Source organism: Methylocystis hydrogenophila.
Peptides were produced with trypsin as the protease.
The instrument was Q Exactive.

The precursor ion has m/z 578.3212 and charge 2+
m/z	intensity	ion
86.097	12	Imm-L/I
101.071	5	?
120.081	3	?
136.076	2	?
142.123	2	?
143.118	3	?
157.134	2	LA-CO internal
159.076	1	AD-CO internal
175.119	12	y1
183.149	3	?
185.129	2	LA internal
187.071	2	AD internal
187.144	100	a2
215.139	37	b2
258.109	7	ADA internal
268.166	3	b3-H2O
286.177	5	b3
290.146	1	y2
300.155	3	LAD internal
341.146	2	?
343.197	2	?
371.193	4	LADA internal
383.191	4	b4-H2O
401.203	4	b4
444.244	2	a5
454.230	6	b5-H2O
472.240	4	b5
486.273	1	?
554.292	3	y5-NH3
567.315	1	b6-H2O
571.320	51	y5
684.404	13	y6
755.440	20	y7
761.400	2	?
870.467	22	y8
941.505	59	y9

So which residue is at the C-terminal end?
Arginine, i.e. R.

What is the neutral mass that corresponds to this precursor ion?
The expression (m/z − 1.00728) × 2 evaluates to 1154.628 Da.

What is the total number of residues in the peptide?
The peptide has 11 residues.

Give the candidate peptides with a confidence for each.
TLADALPLADR
Confidence: 0.99